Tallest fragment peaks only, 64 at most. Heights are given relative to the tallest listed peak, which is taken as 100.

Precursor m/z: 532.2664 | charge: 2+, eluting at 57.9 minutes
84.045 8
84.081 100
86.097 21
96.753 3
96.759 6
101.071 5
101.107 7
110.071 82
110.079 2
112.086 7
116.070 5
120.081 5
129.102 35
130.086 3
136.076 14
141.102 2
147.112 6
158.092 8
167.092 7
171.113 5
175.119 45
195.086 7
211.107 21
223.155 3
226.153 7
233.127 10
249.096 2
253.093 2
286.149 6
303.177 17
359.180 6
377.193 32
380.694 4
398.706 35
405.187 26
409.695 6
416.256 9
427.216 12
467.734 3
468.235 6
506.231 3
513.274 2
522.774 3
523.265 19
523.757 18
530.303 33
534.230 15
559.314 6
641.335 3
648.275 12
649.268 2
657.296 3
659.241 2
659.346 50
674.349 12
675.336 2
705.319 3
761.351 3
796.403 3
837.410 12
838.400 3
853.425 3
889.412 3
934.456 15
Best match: IN(-nh3)GHENIQR
Confidence in the match: 0.75
Other possibilities: anything else - 0.25
Measured neutral mass: 1062.518 Da
Annotated peaks:
* 84.05 = imm E-H2O
* 86.10 = imm L/I
* 101.07 = imm Q
* 110.07 = imm H
* 112.09 = imm R-NH3
* 158.09 = y1-NH3
* 167.09 = internal-GH-CO
* 175.12 = y1
* 195.09 = internal-GH
* 211.11 = b2
* 286.15 = y2-NH3
* 303.18 = y2
* 377.19 = a4
* 398.71 = y6(2+)
* 405.19 = b4
* 416.26 = y3
* 427.22 = y7(2+)
* 506.23 = a5
* 513.27 = y4-NH3
* 523.27 = p-H2O(2+)
* 523.76 = p-NH3(2+)
* 530.30 = y4
* 534.23 = b5
* 641.34 = y5-H2O
* 648.28 = b6
* 659.35 = y5
* 761.35 = b7
* 796.40 = y6
* 853.43 = y7
* 889.41 = b8

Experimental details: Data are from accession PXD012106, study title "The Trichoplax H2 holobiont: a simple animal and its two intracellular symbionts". Derived from Trichoplax sp. H2. Conditions of this sample: material: whole animals. enzyme=trypsin. Fragment spectra were generated by HCD and measured on Q Exactive.